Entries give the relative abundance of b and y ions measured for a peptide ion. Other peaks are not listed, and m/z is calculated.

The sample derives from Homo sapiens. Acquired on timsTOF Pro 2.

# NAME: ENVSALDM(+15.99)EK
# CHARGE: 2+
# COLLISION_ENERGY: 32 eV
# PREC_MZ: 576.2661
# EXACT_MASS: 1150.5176
      m/z Rel. Int. assignment
=============================
  244.093       100        b2
  343.161        12        b3
  423.191        11        y3
  538.218        57        y4
  651.302        44        y5
  722.339        75        y6
  809.371        51        y7
  908.439        23        y8
//

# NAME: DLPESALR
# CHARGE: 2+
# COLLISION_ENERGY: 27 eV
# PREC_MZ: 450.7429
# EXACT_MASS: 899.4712
      m/z Rel. Int. assignment
=============================
  229.118        35        b2
  288.203        20        y2
  359.240        25        y3
  446.272        68        y4
  575.315        56        y5
  613.283        19        b6
  672.367       100        y6
//

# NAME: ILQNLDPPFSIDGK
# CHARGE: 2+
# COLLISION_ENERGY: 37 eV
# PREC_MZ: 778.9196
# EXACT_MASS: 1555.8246
      m/z Rel. Int. assignment
=============================
  319.161         4        y3
  355.234        46        b3
  432.245         8        y4
  469.277        36        b4
  519.277        34        y5
  582.361         8        b5
  666.346        20        y6
  697.388        34        b6
  763.398         5        y7
  794.441         9        b7
  860.451       100        y8
  891.493         9        b8
  975.478        25        y9
 1088.562         9       y10
 1202.605         4       y11
//

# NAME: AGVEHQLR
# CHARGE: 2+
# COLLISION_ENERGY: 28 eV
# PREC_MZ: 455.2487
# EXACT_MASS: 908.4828
      m/z Rel. Int. assignment
=============================
  288.203        65        y2
  416.262        38        y3
  553.320        82        y4
  682.363       100        y5
  781.432        28        y6
//

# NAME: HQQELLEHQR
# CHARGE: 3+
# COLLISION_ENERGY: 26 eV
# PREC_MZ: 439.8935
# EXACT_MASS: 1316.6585
      m/z Rel. Int. assignment
=============================
  266.125        45        b2
  303.178       100        y2
  318.659        61      b5^2
  341.685        70      y5^2
  394.183        46        b3
  440.236        27        y3
  523.226        40        b4
  569.279        32        y4
  636.310        11        b5
  682.363        23        y5
  795.447        29        y6
//

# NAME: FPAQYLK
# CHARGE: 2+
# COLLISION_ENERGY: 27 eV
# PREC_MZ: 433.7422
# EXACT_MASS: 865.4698
      m/z Rel. Int. assignment
=============================
  245.128        43        b2
  260.197        52        y2
  423.260        44        y3
  444.224        20        b4
  551.319        38        y4
  622.356       100        y5
  719.409        91        y6
//

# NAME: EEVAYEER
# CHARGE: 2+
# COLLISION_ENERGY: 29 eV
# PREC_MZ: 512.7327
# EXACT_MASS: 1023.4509
      m/z Rel. Int. assignment
=============================
  259.092         9        b2
  304.162        12        y2
  358.161         4        b3
  429.198         7        b4
  433.204        24        y3
  592.261         4        b5
  596.267        48        y4
  667.305       100        y5
  766.373        27        y6
  895.416         3        y7
//

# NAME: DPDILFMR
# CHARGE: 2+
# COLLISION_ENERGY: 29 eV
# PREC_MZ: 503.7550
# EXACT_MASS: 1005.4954
      m/z Rel. Int. assignment
=============================
  306.159        12        y2
  328.114        53        b3
  441.198        31        b4
  453.228        70        y3
  566.312        62        y4
  679.396        31        y5
  794.423       100        y6
  832.391        21        b7
//

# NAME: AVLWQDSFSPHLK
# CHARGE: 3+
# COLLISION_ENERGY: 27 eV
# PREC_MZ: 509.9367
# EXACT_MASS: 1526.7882
      m/z Rel. Int. assignment
=============================
  260.197        30        y2
  284.197        22        b3
  397.256       100        y3
  408.224        51      y7^2
  470.276        65        b4
  494.309        88        y4
  529.767        68      y9^2
  581.341        68        y5
  598.335        10        b5
  622.807        68     y10^2
  679.349        58     y11^2
  713.362        34        b6
  728.409        55        y6
  815.441        70        y7
  930.468        50        y8
 1058.526        20        y9
//

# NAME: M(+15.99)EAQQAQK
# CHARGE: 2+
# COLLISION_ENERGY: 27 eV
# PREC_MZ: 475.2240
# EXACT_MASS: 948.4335
      m/z Rel. Int. assignment
=============================
  275.171        96        y2
  277.085        86        b2
  474.267        41        y4
  476.181        47        b4
  602.326       100        y5
  604.240        20        b5
  673.363        86        y6
  802.405        75        y7
//

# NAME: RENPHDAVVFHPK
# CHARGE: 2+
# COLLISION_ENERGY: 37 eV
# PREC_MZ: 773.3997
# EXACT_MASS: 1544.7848
      m/z Rel. Int. assignment
=============================
  244.166        92        y2
  381.224        58        y3
  528.293        44        y4
  627.361       100        y5
  726.430        77        y6
  749.333        23        b6
  797.467        19        y7
  820.370        21        b7
  912.494        19        y8
 1165.575        44       b10
//

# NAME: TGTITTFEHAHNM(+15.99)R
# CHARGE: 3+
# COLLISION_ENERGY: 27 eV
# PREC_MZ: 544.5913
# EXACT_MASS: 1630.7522
      m/z Rel. Int. assignment
=============================
  260.124        20        b3
  287.132         2      y4^2
  322.154        14        y2
  322.650        30      y5^2
  373.208         5        b4
  391.180         9      y6^2
  436.197        17        y3
  455.701        10      y7^2
  474.256         3        b5
  529.235        49      y8^2
  573.256        12        y4
  579.759        62      y9^2
  598.788        15     b11^2
  630.283       100     y10^2
  644.293        22        y5
  655.810        13     b12^2
  686.825        54     y11^2
  729.328         8     b13^2
  737.349        29     y12^2
  765.860        21     y13^2
  781.352         6        y6
  910.395         5        y7
 1057.463         2        y8
 1158.511         6        y9
//

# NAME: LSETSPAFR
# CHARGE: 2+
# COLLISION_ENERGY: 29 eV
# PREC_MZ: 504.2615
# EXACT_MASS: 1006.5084
      m/z Rel. Int. assignment
=============================
  322.187        22        y2
  393.224        16        y3
  431.214        11        b4
  490.277        66        y4
  577.309       100        y5
  678.357        56        y6
  807.400        34        y7
  894.432        90        y8
//